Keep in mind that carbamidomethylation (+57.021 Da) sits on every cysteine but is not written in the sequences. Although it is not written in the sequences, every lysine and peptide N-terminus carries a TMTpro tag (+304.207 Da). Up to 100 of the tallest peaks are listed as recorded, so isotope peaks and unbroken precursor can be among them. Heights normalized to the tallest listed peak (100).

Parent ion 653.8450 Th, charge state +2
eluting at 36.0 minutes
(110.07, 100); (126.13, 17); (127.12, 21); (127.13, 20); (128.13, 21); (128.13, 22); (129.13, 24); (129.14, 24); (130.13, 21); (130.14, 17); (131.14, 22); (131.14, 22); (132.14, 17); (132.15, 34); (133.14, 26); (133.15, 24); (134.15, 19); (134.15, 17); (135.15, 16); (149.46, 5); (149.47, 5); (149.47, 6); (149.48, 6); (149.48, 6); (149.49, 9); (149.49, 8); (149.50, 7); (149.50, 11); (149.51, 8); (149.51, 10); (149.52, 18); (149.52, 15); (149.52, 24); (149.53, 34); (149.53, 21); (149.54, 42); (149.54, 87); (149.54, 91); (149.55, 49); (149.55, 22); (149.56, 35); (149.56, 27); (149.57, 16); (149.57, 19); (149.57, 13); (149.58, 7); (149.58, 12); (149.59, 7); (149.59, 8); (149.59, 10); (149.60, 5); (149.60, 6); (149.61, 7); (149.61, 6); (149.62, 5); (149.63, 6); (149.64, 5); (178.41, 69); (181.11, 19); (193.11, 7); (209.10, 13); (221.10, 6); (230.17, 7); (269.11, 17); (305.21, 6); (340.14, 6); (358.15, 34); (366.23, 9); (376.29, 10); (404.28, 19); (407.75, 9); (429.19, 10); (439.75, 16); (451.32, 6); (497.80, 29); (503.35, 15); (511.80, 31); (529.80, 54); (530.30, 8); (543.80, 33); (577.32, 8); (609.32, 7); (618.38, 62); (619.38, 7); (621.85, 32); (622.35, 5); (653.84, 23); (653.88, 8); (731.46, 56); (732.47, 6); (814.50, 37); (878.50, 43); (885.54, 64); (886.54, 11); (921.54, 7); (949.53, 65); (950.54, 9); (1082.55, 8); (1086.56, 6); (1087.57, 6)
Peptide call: VVDLM(ox)AHMA
Match confidence: 99%
Explained intensity: 51%
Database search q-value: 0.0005
Species: Homo sapiens
Measured neutral mass: 1305.675 Da
Cleavage: one end was not made by the enzyme
Stretches of unproven order: none
Peak annotations:
* 110.07 = Imm-H
* 126.13 = reporter
* 127.12 = reporter
* 127.13 = reporter
* 128.13 = reporter
* 128.13 = reporter
* 129.13 = reporter
* 129.14 = reporter
* 130.13 = reporter
* 130.14 = reporter
* 131.14 = reporter
* 131.14 = reporter
* 132.14 = reporter
* 132.15 = reporter
* 133.14 = reporter
* 133.15 = reporter
* 134.15 = reporter
* 134.15 = reporter
* 135.15 = reporter
* 221.10 = y(2)
* 305.21 = tag ion
* 340.14 = y(3)-H2O
* 358.15 = y(3)
* 376.29 = a(1)
* 404.28 = b(1)
* 429.19 = y(4)
* 503.35 = b(2)
* 543.80 = b(7)++
* 609.32 = b(8)++
* 618.38 = b(3)
* 619.38 = b(3) isotope
* 621.85 = parent-CH4SO++
* 622.35 = parent-CH4SO++ isotope
* 653.84 = parent++
* 731.46 = b(4)
* 732.47 = b(4) isotope
* 814.50 = b(5)-CH4SO
* 878.50 = b(5)
* 885.54 = b(6)-CH4SO
* 886.54 = b(6)-CH4SO isotope
* 921.54 = a(6)
* 949.53 = b(6)
* 950.54 = b(6) isotope

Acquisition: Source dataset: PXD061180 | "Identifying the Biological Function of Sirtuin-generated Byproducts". The material is from Homo sapiens. Sample details: strain: HCT116; material: cell lysate; extract: soluble fraction after 48-58 °C heat gradient; multiplexed treatments: water control, O-acetyl-ADP-ribose, ADP-ribose, nicotinamide, NAD, AMP (1 mM each). The enzyme used for digestion was trypsin. The mass spectrometer used was Orbitrap Fusion Lumos, with HCD as the fragmentation method.